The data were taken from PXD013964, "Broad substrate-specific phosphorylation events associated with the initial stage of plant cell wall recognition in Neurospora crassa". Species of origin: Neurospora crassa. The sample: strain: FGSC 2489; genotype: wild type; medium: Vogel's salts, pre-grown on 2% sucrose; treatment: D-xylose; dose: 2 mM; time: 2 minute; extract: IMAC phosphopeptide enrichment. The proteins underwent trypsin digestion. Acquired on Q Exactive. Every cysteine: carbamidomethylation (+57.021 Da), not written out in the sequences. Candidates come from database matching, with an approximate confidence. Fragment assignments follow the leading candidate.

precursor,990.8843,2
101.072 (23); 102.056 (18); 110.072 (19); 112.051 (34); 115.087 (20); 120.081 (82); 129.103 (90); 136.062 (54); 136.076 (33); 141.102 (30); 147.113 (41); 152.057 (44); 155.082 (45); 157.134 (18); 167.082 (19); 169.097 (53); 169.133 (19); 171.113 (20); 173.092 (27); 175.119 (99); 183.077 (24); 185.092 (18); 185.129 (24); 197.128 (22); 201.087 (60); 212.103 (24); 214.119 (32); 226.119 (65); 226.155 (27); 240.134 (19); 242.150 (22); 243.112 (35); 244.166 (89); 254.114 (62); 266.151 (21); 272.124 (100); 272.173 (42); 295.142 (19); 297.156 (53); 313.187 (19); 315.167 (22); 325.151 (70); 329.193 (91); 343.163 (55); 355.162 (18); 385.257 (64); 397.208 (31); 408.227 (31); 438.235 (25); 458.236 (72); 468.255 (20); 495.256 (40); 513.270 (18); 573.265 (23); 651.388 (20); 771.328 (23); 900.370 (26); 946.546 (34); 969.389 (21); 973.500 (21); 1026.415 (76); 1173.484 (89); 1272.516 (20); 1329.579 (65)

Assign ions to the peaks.
272.12: b3, 175.12: y1, 329.19: y3, 120.08: imm. F, 458.24: y4, 325.15: b4-18, 254.11: b3-18, 201.09: b2, 343.16: b4, 272.17: y2, 495.26: b6-18, 214.12: int AAA, 173.09: a2, 900.37: y8-98, 438.24: b5-18, 183.08: b2-18, 771.33: y7-98, 573.27: y5, 315.17: a4, 242.15: int ALG, 313.19: int AALG, 513.27: b6, 102.06: a1

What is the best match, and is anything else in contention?
EAAALGVFGS[Phospho]ES[Phospho]EDEGPR
Conf.: 0.99
Runners-up: none found

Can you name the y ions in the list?
y1, y2, y3, y4 and y5.

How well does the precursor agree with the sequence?
Since the calculated m/z is 990.8848, the error works out to -0.5 ppm.

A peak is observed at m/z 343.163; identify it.
The signal at m/z 343.163 corresponds to b4, namely the first 4 residues (EAAA), charge 1+.

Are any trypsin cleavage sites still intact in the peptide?
No missed sites.